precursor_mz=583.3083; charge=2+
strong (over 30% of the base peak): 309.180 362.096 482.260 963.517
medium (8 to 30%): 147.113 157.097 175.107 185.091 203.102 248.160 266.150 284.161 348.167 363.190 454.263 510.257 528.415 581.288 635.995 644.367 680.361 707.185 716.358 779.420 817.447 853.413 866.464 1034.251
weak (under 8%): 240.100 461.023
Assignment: TTPSVVAFN[Deamidated]TK
Confidence: 99%
Modifications: deamidation on N9 | Elemental formula: C52H84N12O18 | Monoisotopic mass: 1164.6027 Da | Precursor mass error: -0.5 ppm | Precursor neutral mass: 1164.602 Da | Stretches of unproven order: none
Identified fragments: 147.113 is y(1) | 248.160 is y(2) | 363.190 is y(3) | 510.257 is y(4) | 581.288 is y(5) | 680.361 is y(6) | 779.420 is y(7) | 866.464 is y(8) | 963.517 is y(9) | 482.260 is y(9)++ | 203.102 is b(2) | 185.091 is b(2)-H2O | 175.107 is a(2) | 266.150 is internal PSV-H2O | 284.161 is internal PSV | 454.263 is internal PSVVA

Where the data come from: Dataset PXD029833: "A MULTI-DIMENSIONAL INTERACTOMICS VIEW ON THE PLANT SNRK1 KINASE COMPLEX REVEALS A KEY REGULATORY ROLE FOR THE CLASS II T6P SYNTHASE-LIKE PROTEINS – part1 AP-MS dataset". Sample source (organism): Arabidopsis thaliana. The peptides come from proteins digested with trypsin.